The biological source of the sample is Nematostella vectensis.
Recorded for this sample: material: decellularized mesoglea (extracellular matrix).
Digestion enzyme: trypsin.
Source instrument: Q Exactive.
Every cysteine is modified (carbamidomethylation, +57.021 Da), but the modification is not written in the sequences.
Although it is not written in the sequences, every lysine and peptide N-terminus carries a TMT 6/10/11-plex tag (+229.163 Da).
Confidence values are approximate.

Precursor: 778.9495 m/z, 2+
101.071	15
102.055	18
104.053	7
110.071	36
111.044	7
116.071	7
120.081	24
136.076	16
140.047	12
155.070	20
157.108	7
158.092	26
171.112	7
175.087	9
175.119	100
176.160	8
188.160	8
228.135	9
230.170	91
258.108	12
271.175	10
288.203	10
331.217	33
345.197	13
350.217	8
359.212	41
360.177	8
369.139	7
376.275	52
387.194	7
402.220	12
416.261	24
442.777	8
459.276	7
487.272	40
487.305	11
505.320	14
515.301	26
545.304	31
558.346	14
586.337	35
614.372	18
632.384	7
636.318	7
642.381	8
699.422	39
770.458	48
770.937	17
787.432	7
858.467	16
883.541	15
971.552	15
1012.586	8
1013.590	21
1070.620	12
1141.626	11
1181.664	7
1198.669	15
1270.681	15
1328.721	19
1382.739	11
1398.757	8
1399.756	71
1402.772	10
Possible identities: {"EQVLALEEQLR": "99%"}
Modified residues: only the fixed ones
Chemical formula: C65[13C]4H118N17[15N]O22
Share of listed intensity explained: 57%
Backbone bonds with an ion: 10 of 10
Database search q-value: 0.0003
Stretches of unproven order: none
Matched peaks:
| m/z | ion |
|---|---|
| 101.07 | Imm-Q |
| 102.06 | Imm-E |
| 157.11 | y1-H2O |
| 158.09 | y1-NH3 |
| 175.12 | y1 |
| 228.14 | int. QV |
| 230.17 | intact tag |
| 258.11 | int. EQ |
| 271.18 | y2-NH3 |
| 288.20 | y2 |
| 331.22 | a1 |
| 359.21 | b1 |
| 416.26 | y3 |
| 459.28 | a2 |
| 487.27 | b2 |
| 545.30 | y4 |
| 558.35 | a3 |
| 586.34 | b3 |
| 699.42 | b4 |
| 770.46 | b5 |
| 787.43 | y6 |
| 858.47 | y7 |
| 883.54 | b6 |
| 971.55 | y8 |
| 1012.59 | b7 |
| 1070.62 | y9 |
| 1141.63 | b8 |
| 1181.66 | y10-NH3 |
| 1198.67 | y10 |